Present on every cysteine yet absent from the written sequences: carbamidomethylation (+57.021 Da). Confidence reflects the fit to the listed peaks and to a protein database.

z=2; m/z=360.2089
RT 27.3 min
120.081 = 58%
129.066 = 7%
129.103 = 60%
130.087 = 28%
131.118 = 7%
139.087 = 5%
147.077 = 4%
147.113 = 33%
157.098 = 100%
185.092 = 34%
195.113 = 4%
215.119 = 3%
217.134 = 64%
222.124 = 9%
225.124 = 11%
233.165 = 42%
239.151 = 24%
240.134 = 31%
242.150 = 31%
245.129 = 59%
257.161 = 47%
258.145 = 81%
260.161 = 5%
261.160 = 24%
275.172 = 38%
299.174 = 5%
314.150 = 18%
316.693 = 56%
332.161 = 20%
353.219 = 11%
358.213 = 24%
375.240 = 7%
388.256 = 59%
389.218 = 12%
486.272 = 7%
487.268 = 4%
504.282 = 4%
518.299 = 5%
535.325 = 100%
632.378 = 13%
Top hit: SPFLQK (confidence 0.99)
Modifications: none; Monoisotopic mass: 718.4014 Da; Explained intensity: 88%; Backbone bonds with an ion: 5 of 5; Taxon: Homo sapiens; Order taken from the database: none
Matched peaks:
* 147.113 = y1
* 275.172 = y2
* 388.256 = y3
* 535.325 = y4
* 632.378 = y5
* 316.693 = y5^2
* 185.092 = b2
* 332.161 = b3
* 129.103 = y1-H2O
* 130.087 = y1-NH3
* 257.161 = y2-H2O
* 258.145 = y2-NH3
* 518.299 = y4-NH3
* 314.150 = b3-H2O
* 157.098 = a2
* 217.134 = internal-PF-CO
* 233.165 = internal-FL-CO
* 242.150 = internal-LQ
* 245.129 = internal-PF
* 261.160 = internal-FL
* 358.213 = internal-PFL
* 389.218 = internal-FLQ
* 486.272 = internal-PFLQ
* 120.081 = immonium F

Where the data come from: Origin (species): Homo sapiens. Cleavage enzyme: trypsin. The peptide ions were fragmented by HCD.